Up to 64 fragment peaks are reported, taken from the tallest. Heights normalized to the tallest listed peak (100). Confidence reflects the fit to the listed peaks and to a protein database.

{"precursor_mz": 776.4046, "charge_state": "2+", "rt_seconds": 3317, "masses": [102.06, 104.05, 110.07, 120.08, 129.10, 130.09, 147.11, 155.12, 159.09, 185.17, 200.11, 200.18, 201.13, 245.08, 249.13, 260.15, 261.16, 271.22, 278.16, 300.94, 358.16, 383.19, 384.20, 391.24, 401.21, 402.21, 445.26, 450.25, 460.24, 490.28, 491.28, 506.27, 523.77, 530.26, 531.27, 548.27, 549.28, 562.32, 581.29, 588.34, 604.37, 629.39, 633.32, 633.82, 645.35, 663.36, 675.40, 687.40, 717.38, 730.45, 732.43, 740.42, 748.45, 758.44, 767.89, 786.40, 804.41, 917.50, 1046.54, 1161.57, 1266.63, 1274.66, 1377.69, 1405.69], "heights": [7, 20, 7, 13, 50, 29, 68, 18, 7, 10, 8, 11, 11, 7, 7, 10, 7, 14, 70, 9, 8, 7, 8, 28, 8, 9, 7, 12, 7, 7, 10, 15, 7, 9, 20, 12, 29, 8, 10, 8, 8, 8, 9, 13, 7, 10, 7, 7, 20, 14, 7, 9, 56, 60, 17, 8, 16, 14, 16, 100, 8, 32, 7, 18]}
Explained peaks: y(1) = 147.11, y(2) = 278.16, y(3) = 391.24, y(4) = 506.27, b(5) = 588.34, b(6) = 717.38, b(7) = 804.41, b(8) = 917.50, b(9) = 1046.54, b(9)(2+) = 523.77, b(10) = 1161.57, b(10)(2+) = 581.29, b(11) = 1274.66, b(12) = 1405.69, y(1)-18 = 129.10, y(1)-17 = 130.09, y(2)-18 = 260.15, y(12)-18 = 1377.69, b(7)-18 = 786.40, b(8)-18(2+) = 450.25, precursor-17(2+) = 767.89, internal SI = 201.13, internal ED = 245.08, internal IED = 358.16, immonium E = 102.06, immonium M = 104.05, immonium F = 120.08
Match: RVNAFESIEDIMK
Probability correct: 0.99
Alternative assignments: nothing close
Modified residues: none
Monoisotopic mass: 1550.7763 Da
Mass error: +11.8 ppm
Share of listed intensity explained: 57%
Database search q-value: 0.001

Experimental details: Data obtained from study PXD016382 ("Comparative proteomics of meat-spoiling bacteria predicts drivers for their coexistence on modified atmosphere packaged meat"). Experimental condition: material: bacterial cells; medium: meat simulation medium; time: exponential growth phase. Digested with trypsin. Which instrument and fragmentation? Q Exactive HF-X and HCD.